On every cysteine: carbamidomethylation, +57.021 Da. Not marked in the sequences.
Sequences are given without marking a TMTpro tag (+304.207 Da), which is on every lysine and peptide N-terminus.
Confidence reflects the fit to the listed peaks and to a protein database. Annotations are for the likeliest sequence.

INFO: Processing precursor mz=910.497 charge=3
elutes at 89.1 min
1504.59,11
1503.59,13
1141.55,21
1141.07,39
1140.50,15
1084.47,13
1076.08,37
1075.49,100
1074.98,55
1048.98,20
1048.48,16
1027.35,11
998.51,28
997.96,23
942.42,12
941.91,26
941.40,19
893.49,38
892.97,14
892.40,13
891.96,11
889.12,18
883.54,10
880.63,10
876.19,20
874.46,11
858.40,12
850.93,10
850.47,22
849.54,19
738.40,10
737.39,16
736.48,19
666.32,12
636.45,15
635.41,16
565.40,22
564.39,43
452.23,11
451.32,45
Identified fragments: 451.32 (y1), 452.23 (y1 13C), 564.39 (y2), 635.41 (y3), 736.48 (y4), 849.54 (y5), 874.46 (b6), 941.40 (b17 2+), 1048.48 (b19 2+), 1074.98 (b20-H2O 2+), 1140.50 (b21 2+)
ID: DGIQGVYAANDGMAGGVITALK - 90%
PTMs: only the fixed ones | Chemical formula: C107[13C]14H199N27[15N]4O37S | Bonds covered: 6 of 21 | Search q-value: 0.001 | Precursor neutral mass: 2728.469 Da | Order not shown by the fragments: D1-V6, Y7-V17

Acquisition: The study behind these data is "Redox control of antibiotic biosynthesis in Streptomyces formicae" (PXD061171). Species: Streptomyces formicae. Digestion protease: trypsin. Precursors were fragmented using CID; instrument: Orbitrap Eclipse. Fragment m/z values are accurate only to about 0.5.